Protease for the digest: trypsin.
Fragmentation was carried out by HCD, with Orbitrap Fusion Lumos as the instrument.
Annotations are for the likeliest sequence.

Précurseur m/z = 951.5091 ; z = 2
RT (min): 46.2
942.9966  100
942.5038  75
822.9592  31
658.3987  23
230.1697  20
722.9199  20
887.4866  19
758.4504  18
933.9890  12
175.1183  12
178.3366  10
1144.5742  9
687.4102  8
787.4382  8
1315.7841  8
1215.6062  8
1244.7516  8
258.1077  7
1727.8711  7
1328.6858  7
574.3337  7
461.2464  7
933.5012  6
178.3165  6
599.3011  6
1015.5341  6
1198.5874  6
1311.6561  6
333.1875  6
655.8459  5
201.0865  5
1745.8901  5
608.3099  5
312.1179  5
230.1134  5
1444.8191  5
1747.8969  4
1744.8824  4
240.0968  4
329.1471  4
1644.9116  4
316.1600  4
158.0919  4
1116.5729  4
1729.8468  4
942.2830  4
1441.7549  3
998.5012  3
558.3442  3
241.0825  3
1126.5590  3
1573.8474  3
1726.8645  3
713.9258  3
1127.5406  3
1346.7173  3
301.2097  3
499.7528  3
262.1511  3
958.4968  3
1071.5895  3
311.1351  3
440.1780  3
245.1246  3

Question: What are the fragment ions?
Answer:
- 175.1183: y1+
- 262.1511: y2+
- 333.1875: y3+
- 461.2464: y4+
- 574.3337: y5+
- 687.4102: y6+
- 758.4504: y7+
- 887.4866: y8+
- 1244.7516: y9+
- 1315.7841: y10+
- 658.3987: y10++
- 1444.8191: y11+
- 722.9199: y11++
- 787.4382: y12++
- 1644.9116: y13+
- 822.9592: y13++
- 258.1077: b2+
- 329.1471: b3+
- 1015.5341: b7+
- 1144.5742: b8+
- 1215.6062: b9+
- 608.3099: b9++
- 1328.6858: b10+
- 1441.7549: b11+
- 158.0919: y1-NH3+
- 245.1246: y2-NH3+
- 316.1600: y3-NH3+
- 240.0968: b2-H2O+
- 241.0825: b2-NH3+
- 311.1351: b3-H2O+
- 312.1179: b3-NH3+
- 440.1780: b4-H2O+
- 998.5012: b7-NH3+
- 499.7528: b7-NH3++
- 1126.5590: b8-H2O+
- 1127.5406: b8-NH3+
- 1198.5874: b9-NH3+
- 599.3011: b9-H2O++
- 1311.6561: b10-NH3+
- 655.8459: b10-H2O++
- 230.1134: a2+
- 1116.5729: a8+
- 942.5038: p-H2O++
- 942.9966: p-NH3++
- 201.0865: EA internal
- 558.3442: EAK[TMT6plex] internal
- 230.1697: intact tag

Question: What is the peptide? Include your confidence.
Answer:
1. QEAEEAK[TMT6plex]EALLQASR: almost certain, 99%

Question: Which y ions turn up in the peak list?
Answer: y1, y2, y3, y4, y5, y6, y7, y8, y9, y10, y11, y12 and y13.